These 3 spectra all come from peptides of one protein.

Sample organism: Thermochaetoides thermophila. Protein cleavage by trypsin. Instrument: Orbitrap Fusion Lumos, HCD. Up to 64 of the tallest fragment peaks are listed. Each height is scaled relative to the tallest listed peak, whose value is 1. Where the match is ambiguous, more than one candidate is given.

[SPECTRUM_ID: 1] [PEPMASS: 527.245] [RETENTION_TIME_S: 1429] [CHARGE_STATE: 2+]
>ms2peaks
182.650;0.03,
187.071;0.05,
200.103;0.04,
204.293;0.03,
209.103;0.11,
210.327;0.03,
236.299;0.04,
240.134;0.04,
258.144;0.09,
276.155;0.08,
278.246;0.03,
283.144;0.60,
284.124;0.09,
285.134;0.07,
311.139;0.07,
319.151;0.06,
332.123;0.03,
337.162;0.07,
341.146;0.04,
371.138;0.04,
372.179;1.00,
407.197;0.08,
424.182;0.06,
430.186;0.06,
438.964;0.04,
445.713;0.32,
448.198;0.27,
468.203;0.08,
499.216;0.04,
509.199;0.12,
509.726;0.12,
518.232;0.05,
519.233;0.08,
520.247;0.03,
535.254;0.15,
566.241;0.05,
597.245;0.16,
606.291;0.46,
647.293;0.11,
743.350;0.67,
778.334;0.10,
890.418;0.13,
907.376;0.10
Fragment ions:
mz,ion
276.155,y2+
407.197,y3+
535.254,y4+
606.291,y5+
743.350,y6+
372.179,y6++
890.418,y7+
445.713,y7++
311.139,b2+
448.198,b3+
519.233,b4+
647.293,b5+
778.334,b6+
907.376,b7+
258.144,y2-H2O+
430.186,b3-H2O+
283.144,a2+
200.103,int AQ
209.103,int HA
285.134,int FH
337.162,int HAQ
468.203,int HAQM
Leading candidate: YFHAQMEK [firm]

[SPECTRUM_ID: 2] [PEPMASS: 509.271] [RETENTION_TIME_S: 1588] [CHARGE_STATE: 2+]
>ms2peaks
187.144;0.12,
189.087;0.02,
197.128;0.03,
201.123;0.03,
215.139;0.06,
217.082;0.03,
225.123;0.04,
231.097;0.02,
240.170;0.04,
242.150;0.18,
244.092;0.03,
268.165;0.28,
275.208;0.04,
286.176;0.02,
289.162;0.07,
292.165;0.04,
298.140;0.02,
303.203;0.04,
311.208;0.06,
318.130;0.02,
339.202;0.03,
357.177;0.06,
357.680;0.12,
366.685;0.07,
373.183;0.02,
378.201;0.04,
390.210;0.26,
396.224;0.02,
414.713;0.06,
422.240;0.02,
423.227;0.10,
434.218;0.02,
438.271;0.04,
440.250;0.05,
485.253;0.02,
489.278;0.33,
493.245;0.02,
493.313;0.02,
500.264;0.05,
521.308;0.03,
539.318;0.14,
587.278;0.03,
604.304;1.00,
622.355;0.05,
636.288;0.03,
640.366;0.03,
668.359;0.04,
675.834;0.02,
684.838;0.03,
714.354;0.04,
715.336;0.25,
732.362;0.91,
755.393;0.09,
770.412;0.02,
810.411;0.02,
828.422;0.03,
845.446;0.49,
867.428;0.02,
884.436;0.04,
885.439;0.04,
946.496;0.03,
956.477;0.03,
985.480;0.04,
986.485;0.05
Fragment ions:
mz,ion
289.162,y2+
390.210,y3+
489.278,y4+
604.304,y5+
732.362,y6+
366.685,y6++
845.446,y7+
423.227,y7++
946.496,y8+
286.176,b3+
373.183,y3-NH3+
587.278,y5-NH3+
714.354,y6-H2O+
715.336,y6-NH3+
357.680,y6-H2O++
828.422,y7-NH3+
414.713,y7-NH3++
268.165,b3-H2O+
396.224,b4-H2O+
500.264,parent-H2O++
187.144,int TL-CO
197.128,int TL-H2O
201.123,int VT
215.139,int TL
242.150,int LQ
244.092,int QD
357.177,int LQD
Leading candidate: ATLQDVTNR [firm]

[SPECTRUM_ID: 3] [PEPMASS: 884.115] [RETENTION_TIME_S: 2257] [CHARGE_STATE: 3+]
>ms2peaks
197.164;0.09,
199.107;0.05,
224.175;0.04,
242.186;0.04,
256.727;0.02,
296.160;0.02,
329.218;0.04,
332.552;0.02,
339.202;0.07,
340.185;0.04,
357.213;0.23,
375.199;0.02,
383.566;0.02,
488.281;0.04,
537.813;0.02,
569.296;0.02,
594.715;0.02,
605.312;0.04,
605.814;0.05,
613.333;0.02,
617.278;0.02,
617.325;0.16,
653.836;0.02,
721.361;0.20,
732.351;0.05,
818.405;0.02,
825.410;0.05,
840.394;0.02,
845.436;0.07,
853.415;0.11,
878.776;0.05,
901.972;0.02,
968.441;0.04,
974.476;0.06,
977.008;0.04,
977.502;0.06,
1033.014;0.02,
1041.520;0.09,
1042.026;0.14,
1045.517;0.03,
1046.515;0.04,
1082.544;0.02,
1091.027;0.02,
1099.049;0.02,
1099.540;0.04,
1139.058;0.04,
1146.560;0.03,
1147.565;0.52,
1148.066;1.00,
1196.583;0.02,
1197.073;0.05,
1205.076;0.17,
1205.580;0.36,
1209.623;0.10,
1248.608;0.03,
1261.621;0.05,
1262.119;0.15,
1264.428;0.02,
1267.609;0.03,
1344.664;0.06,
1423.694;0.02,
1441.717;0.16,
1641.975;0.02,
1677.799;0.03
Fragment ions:
mz,ion
375.199,y3+
488.281,y4+
617.325,y5+
732.351,y6+
845.436,y7+
974.476,y8+
1045.517,y9+
1146.560,y10+
1344.664,y12+
1441.717,y13+
721.361,y13++
977.008,y17++
1041.520,y18++
1099.049,y19++
1147.565,y20++
1205.076,y21++
1261.621,y22++
242.186,b2+
357.213,b3+
569.296,b5+
1209.623,b10+
605.312,b10++
653.836,b11++
1423.694,y13-H2O+
1033.014,y18-NH3++
1139.058,y20-NH3++
224.175,b2-H2O+
339.202,b3-H2O+
340.185,b3-NH3+
329.218,a3+
199.107,int PT
296.160,int PPT
977.502,y17++ M+1
1042.026,y18++ M+1
1148.066,y20++ M+1
1205.580,y21++ M+1
Leading candidate: KIDPDENRLQPPTTAEIDELAER [firm]

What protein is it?
V-type proton ATPase subunit a (CTHT_0006730, G0RYH7, Chaetomium thermophilum).

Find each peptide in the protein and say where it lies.
YFHAQMEK (71-78), KIDPDENRLQPPTTAEIDELAER (85-107), ATLQDVTNR (359-367).

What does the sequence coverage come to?
5% of the protein: 40 of 878 residues.